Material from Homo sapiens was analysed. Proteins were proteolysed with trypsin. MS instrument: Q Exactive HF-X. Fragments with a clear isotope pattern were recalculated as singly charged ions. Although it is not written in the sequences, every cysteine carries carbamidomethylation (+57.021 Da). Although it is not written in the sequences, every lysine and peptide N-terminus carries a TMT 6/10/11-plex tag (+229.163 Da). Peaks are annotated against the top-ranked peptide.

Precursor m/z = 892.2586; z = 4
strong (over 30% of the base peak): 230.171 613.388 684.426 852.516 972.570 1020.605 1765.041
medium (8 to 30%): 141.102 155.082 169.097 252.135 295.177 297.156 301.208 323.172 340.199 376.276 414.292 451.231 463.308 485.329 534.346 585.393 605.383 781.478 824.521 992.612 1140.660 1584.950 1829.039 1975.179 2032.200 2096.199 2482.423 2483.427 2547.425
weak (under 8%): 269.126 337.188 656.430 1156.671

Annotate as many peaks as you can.
376.276 = y(1) +K; 463.308 = y(2) +S; 534.346 = y(3) +A; 605.383 = y(4) +A; 972.570 = y(8); 1140.660 = y(10) +PA; 1584.950 = y(12) +KS; 1829.039 = y(14) +PM[+15.9949]; 2096.199 = y(17) +GPL; 301.208 = b(1) +A; 414.292 = b(2) +L; 485.329 = b(3) +A; 613.388 = b(4) +Q; 684.426 = b(5) +A; 781.478 = b(6) +P; 852.516 = b(7) +A; 1020.605 = b(9) +PA; 1765.041 = y(14)-CH4SO; 1975.179 = y(16)-CH4SO; 2032.200 = y(17)-CH4SO; 2482.423 = y(22)-CH4SO; 1156.671 = b(11)-H2O; 585.393 = a(4); 656.430 = a(5); 824.521 = a(7); 992.612 = a(9); 141.102 = int(AP-CO); 155.082 = int(PG); 169.097 = int(AP); 252.135 = int(PGP); 269.126 = int(PGN); 297.156 = int(QAP); 323.172 = int(PAPG); 337.188 = int(APAP); 451.231 = int(PGPAQ); 230.171 = whole tag; 2483.427 = y(22)-CH4SO 13C

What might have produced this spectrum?
ALAQAPAPAPGPAQGPLPM[+15.9949]KSPAPGNVAASK, secure, 98%

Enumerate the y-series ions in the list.
y1, y2, y3, y4, y8, y10, y12, y14 and y17.

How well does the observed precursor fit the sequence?
The deviation from the calculated m/z of 892.2587 is -0.2 ppm.

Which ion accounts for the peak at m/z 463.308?
The annotation at m/z 463.308 is y(2), which stands for the last 2 residues (SK), charge 1+.

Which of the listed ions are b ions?
b1, b2, b3, b4, b5, b6, b7 and b9.